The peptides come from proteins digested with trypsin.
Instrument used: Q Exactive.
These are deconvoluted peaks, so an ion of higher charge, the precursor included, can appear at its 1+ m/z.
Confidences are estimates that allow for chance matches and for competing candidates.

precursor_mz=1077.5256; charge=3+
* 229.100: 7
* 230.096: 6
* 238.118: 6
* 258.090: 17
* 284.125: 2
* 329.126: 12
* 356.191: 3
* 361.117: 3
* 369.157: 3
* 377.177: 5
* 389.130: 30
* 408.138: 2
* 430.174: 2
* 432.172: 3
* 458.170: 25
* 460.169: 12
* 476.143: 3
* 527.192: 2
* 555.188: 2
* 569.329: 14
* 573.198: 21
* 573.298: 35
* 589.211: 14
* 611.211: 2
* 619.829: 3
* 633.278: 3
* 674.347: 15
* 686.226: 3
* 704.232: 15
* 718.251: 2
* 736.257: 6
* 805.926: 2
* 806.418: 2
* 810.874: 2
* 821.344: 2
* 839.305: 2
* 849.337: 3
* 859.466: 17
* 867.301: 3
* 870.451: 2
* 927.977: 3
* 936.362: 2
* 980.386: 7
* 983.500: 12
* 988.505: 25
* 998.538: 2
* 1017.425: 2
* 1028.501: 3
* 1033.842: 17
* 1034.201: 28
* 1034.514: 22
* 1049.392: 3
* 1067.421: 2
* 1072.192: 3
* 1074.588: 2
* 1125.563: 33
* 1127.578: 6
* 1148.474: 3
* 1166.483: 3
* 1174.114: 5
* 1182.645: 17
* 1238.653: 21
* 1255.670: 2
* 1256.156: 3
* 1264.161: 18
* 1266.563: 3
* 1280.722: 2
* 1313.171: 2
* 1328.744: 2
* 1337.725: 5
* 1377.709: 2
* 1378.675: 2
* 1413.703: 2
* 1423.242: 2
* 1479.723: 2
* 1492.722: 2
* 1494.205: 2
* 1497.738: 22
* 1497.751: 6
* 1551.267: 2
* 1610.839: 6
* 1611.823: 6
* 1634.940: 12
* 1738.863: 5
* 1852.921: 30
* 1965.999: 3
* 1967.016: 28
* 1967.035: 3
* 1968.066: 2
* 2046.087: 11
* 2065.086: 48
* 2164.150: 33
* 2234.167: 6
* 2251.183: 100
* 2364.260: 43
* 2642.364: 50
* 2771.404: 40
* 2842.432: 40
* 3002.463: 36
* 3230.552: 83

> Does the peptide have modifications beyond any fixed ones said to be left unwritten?
Yes (carbamidomethylation on C3, carbamidomethylation on C16 and carbamidomethylation on K21).

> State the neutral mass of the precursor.
It is 3229.555 Da, since (m/z − 1.00728) × 3 gives that value.

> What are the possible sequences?
MPC[Carbamidomethyl]AEDYLSVVLNQLC[Carbamidomethyl]VLHEK[Carbamidomethyl]TPVSDR [high]

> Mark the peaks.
{"b2": 229.100, "int. PC[Carbamidomethyl]-28": 230.096, "int. PC[Carbamidomethyl]": 258.090, "int. PC[Carbamidomethyl]A": 329.126, "int. LNQ": 356.191, "int. C[Carbamidomethyl]AE": 361.117, "y3": 377.177, "b3": 389.130, "int. EDY": 408.138, "a4": 432.172, "int. PC[Carbamidomethyl]AE": 458.170, "b4": 460.169, "int. C[Carbamidomethyl]AED": 476.143, "int. PC[Carbamidomethyl]AED": 573.198, "y5": 573.298, "b5": 589.211, "y10^2+": 619.829, "y6": 674.347, "b6-18": 686.226, "b6": 704.232, "int. PC[Carbamidomethyl]AEDY": 736.257, "y13^2+": 805.926, "a7": 839.305, "y7": 859.466, "b7": 867.301, "b8": 980.386, "y16^2+": 983.500, "y8": 988.505, "y26^3+": 1033.842, "b9-18": 1049.392, "b9": 1067.421, "y9": 1125.563, "b10-18": 1148.474, "b10": 1166.483, "y20-17^2+": 1174.114, "y20^2+": 1182.645, "y10": 1238.653, "y21-17^2+": 1255.670, "y21^2+": 1264.161, "y22-17^2+": 1313.171, "y11": 1337.725, "y23-17^2+": 1377.709, "y12-18": 1479.723, "y25-18^2+": 1492.722, "y12": 1497.751, "y13": 1610.839, "y14": 1738.863, "y15": 1852.921, "y16": 1965.999, "y17": 2065.086, "y18": 2164.150, "y19-17": 2234.167, "y19": 2251.183, "y20": 2364.260, "y22": 2642.364, "y23": 2771.404, "y24": 2842.432, "y25": 3002.463, "p": 3230.552}